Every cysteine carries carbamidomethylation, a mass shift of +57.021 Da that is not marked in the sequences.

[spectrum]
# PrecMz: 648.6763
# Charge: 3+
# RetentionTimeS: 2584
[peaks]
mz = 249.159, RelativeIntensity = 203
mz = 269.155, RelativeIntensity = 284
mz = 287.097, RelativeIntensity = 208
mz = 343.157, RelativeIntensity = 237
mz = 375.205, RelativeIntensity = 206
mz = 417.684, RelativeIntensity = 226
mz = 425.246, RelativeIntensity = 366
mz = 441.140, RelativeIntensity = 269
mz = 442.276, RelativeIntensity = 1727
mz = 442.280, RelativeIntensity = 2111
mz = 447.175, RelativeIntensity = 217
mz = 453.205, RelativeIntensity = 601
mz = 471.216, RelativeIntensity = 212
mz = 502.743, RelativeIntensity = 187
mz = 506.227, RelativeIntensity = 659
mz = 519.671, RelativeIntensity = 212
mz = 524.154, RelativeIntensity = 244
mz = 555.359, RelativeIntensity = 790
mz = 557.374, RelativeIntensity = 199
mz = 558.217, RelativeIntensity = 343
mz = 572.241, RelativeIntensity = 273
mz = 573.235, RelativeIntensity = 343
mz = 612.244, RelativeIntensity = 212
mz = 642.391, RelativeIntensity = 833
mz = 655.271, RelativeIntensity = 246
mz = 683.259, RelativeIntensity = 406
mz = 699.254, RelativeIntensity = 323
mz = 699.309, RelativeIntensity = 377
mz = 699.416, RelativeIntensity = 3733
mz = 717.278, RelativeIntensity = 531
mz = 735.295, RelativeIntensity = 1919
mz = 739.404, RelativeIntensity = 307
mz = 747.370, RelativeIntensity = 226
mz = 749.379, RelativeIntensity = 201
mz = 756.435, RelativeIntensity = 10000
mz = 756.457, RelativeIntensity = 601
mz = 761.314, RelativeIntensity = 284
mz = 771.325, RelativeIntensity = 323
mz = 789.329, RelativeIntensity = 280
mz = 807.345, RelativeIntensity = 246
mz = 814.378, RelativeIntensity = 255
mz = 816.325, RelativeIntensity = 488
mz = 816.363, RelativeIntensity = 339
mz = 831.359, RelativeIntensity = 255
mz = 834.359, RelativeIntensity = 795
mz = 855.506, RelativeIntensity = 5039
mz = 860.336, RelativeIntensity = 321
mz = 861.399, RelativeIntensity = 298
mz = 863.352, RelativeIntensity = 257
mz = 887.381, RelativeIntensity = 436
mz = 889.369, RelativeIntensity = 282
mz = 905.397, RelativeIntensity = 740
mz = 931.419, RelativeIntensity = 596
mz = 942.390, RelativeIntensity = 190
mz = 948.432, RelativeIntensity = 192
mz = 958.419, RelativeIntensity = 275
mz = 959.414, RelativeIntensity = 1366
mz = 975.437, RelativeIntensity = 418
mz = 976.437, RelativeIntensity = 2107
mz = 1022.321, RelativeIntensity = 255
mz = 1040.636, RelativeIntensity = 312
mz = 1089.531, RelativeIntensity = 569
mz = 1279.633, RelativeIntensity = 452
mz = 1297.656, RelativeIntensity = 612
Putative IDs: {"YLNDGGDVAAIVGGSIPLGR": "99%"}
Modifications: none | Error: -2.1 ppm | Matched intensity: 69% | Bond coverage: 11 of 19 | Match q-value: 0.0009 | From protein: Cobalt-zinc-cadmium resistance protein czcC (CCNA_02471, A0A0H3CAK6) | Residues: 277-296 | Organism: Caulobacter vibrioides | Observed mass: 1943.007 Da
What each peak is:
| m/z | ion |
|---|---|
| 249.159 | a2 |
| 287.097 | int. NDG |
| 425.246 | y4-17 |
| 442.276 | y4 |
| 506.227 | b4 |
| 555.359 | y5 |
| 642.391 | y6 |
| 699.416 | y7 |
| 717.278 | b7-18 |
| 735.295 | b7 |
| 739.404 | y8-17 |
| 756.435 | y8 |
| 816.363 | b8-18 |
| 834.359 | b8 |
| 855.506 | y9 |
| 887.381 | b9-18 |
| 905.397 | b9 |
| 958.419 | b10-18 |
| 959.414 | b10-17 |
| 976.437 | b10 |
| 1089.531 | b11 |

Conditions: Sampled organism(s): Caulobacter vibrioides NA1000. Experimental condition: strain: NA1000; material: whole cells. Protease used: trypsin. Source instrument: timsTOF Pro.